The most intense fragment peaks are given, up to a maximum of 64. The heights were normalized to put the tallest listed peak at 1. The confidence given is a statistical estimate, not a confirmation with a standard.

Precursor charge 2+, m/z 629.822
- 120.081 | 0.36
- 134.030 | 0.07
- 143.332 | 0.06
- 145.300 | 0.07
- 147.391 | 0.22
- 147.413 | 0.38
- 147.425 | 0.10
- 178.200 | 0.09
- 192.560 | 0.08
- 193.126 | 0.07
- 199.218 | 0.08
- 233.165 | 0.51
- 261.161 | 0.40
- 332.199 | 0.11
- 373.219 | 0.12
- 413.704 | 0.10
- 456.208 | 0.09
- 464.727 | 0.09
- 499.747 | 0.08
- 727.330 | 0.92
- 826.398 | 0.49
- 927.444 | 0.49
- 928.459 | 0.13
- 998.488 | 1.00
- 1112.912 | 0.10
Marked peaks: 373.22 y_3 +PTR, 727.33 y_6 +GC[Carbamidomethyl]H, 826.40 y_7 +V, 413.70 y_7++, 927.44 y_8 +T, 998.49 y_9 +A, 499.75 y_9++, 261.16 b_2 +LF, 332.20 b_3 +A, 233.17 a_2, 120.08 immonium F
Shortlist:
  LFATVGC[Carbamidomethyl]HPTR	99%
Monoisotopic mass: 1257.6288 Da; Intensity explained: 74%; Bonds covered: 5 of 10; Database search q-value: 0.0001; Protein match: Deoxyribonuclease TATDN1 (LOC113502851, A0A7E5WI65); Protein's organism: Trichoplusia ni; Residues the ladder does not order: L1-F2, G6-H8, P9-R11

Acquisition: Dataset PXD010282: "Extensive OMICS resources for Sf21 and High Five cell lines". Species in the dataset: Spodoptera frugiperda and Trichoplusia ni. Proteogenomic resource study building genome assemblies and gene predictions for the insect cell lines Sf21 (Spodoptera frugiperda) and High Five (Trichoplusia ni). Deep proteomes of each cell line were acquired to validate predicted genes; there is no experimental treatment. Sample details: strain: High Five; material: cells; extract: tryptic peptides, high pH reversed-phase prefractionated; method: MaxQuant Andromeda peak list, HCD FTMS. Protease for the digest: trypsin. The peak lists were processed by MaxQuant, which moves fragments of known charge to their 1+ m/z.